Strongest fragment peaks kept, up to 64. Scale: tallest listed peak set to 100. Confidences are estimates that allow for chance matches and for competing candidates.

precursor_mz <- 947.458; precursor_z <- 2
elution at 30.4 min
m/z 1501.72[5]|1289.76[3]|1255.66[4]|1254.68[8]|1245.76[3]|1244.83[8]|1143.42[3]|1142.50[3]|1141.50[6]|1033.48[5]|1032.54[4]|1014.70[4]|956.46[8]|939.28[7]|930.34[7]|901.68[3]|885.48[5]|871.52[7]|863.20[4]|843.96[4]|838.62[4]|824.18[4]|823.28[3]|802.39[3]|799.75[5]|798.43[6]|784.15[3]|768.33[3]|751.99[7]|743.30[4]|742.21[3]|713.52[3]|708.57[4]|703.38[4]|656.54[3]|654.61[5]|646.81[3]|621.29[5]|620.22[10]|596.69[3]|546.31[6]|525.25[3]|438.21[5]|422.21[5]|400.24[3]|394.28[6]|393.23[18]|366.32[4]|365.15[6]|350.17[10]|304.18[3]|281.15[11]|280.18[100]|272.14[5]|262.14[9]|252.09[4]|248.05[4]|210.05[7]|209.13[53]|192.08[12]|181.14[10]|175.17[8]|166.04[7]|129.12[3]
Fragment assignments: 248.05 (y2 +TK); 546.31 (y5 +GQI); 798.43 (y7 +HD); 885.48 (y8 +S); 1032.54 (y9 +F); 1289.76 (y11 +EQ); 1501.72 (y13 +PD); 209.13 (b2 +AH); 280.18 (b3 +A); 393.23 (b4 +L); 129.12 (y1-H2O); 192.08 (b2-NH3); 262.14 (b3-H2O); 181.14 (a2); 252.09 (a3); 365.15 (a4); 394.28 (b4 13C)
Assignment: AHALPDEQFSHDGQITK - very high
Modifications: none
Cleavages seen: 9 of 16
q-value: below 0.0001
From protein: Precorrin-6Y C5,15-methyltransferase CobL (cobL, I7GAR4)
Position in protein: 213-229
Protein's organism: Mycolicibacterium smegmatis

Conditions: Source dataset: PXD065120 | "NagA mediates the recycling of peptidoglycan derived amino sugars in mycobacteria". The biological source of the sample is Mycolicibacterium smegmatis. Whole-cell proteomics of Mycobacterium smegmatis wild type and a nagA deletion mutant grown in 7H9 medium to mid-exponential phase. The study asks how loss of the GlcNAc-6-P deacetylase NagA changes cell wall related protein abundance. Conditions of this sample: material: whole cells; medium: Middlebrook 7H9; time: mid-exponential phase (OD600 0.8); genotype: wild type. The peptides come from proteins digested with trypsin. These spectra were measured on Orbitrap Fusion. Fragments were measured at unit resolution, so match them within 0.5 m/z.